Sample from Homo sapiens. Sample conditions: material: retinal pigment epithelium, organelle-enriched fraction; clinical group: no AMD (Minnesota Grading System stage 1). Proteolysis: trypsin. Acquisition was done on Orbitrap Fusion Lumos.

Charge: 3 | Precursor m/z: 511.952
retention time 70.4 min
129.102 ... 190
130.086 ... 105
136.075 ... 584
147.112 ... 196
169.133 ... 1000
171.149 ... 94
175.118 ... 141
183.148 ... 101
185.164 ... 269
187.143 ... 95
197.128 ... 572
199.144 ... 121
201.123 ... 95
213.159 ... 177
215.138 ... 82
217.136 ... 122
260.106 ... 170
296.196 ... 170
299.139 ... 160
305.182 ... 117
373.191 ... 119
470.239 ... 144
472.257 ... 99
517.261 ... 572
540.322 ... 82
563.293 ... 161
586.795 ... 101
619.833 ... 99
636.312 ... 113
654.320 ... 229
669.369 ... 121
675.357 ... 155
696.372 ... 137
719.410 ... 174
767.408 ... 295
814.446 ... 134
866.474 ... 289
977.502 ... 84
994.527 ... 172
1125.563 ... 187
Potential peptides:
1. PVVIMQVIHPDGTK 99%
Mods: none | Elemental formula: C69H116N18O19S | Monoisotopic mass: 1532.8385 Da | Cleavages seen: 10 of 13 | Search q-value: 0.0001 | Source protein: NAD-capped RNA hydrolase NUDT12 (NUDT12, Q9BQG2) | Location: 323-336 | Measured neutral mass: 1532.834 Da | Order not fixed by the main ion series: P1-V2, P10-D11, G12-T13
Peak identities: y1-H2O (129.102) | y1-NH3 (130.086) | y1 (147.112) | a2 (169.133) | int VV-CO (171.149) | int VI-CO (185.164) | b2 (197.128) | int VV (199.144) | int VI (213.159) | int MQ (260.106) | b3 (296.196) | y3 (305.182) | int IMQ (373.191) | int VIMQ (472.257) | y5 (517.261) | b5 (540.322) | y10^2+ (563.293) | y11^2+ (619.833) | y6-H2O (636.312) | y6 (654.320) | y12^2+ (669.369) | y7 (767.408) | y8 (866.474) | y9-NH3 (977.502) | y9 (994.527) | y10 (1125.563)